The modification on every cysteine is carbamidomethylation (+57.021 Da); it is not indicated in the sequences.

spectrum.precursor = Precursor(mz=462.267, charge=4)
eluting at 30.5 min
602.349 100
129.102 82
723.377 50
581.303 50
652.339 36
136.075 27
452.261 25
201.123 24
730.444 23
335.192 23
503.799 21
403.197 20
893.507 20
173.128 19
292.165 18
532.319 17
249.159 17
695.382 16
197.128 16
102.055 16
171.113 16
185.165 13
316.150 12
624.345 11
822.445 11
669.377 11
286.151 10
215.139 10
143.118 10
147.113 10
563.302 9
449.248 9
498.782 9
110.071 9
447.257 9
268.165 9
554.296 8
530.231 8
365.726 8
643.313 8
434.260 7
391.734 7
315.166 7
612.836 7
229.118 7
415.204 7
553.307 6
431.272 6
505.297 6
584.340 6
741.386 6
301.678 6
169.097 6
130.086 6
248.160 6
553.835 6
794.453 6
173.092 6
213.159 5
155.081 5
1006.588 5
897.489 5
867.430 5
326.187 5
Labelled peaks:
147.113,y1 +K
248.160,y2 +T
335.192,y3 +S
434.260,y4 +V
505.297,y5 +A
602.349,y6 +P
301.678,y6++
730.444,y7 +K
365.726,y7++
893.507,y8 +Y
447.257,y8++
1006.588,y9 +L
503.799,y9++
741.386,b7
129.102,y1-H2O
130.086,y1-NH3
584.340,y6-H2O
452.261,b4-H2O
581.303,b5-H2O
652.339,b6-H2O
723.377,b7-H2O
822.445,b8-H2O
102.055,a1
173.092,a2
143.118,int. AV-CO
169.097,int. PA
171.113,int. AV
185.165,int. VL-CO
213.159,int. VL
268.165,int. PAV
286.151,int. RE
292.165,int. YK
136.075,immonium Y
Putative peptide: EALREAAVLYKPAVSTK, very strong
Intensity explained: 67%
Taxon: Homo sapiens
Neutral mass: 1845.039 Da
Order not shown by the fragments: E1-A7

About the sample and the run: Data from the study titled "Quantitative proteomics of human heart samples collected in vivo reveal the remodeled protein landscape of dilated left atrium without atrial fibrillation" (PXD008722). The sample under study is from Homo sapiens. Cleaved with trypsin. MS instrument: Q Exactive | fragmentation: HCD.